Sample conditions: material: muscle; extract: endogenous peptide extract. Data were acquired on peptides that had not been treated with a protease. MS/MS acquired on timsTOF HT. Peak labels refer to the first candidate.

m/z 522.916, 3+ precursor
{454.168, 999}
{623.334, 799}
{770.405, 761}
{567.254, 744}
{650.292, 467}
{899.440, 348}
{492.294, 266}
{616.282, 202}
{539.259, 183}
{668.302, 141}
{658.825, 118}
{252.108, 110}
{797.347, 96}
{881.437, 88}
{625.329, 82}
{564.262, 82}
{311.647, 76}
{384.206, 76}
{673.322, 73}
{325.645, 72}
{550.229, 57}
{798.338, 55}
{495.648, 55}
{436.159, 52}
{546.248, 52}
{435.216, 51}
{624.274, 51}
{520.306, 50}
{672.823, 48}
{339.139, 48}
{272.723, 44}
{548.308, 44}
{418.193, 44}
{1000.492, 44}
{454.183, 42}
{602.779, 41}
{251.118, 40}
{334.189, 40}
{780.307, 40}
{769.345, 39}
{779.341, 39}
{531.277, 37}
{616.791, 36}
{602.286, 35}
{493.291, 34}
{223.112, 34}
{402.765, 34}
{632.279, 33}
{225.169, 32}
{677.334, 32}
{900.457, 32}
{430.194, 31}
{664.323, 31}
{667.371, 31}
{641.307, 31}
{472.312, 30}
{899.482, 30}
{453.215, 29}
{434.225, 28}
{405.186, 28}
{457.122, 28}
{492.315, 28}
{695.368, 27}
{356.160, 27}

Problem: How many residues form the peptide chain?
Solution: Its length is 13 residues.

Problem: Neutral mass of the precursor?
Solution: In daltons, 1565.726, from (m/z − 1.00728) × 3.

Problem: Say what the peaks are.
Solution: y4 (492.294) | y5 +M (623.334) | y6 +F (770.405) | y7 +E (899.440) | y8 +T (1000.492) | b2 +HN (252.108) | b3 +S (339.139) | b4 +D (454.168) | b5 +L (567.254) | b6 +T (668.302) | b7 +E (797.347) | b10++ +FMR (616.282) | b11++ +L (672.823) | y7-H2O (881.437) | b4-H2O (436.159) | b5-NH3 (550.229) | b6-H2O (650.292) | b6-H2O++ (325.645) | b7-H2O (779.341) | a5 (539.259) | a7 (769.345) | internal NSDL (430.194) | internal FMR (435.216) | internal EFMR (564.262) | b11++ M+1 (673.322)

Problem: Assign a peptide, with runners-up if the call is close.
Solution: HNSDLTEFMRLFG (99%)

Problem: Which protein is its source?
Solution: Tripeptidyl-peptidase 1 (Tpp1, O89023), residues 235 to 247.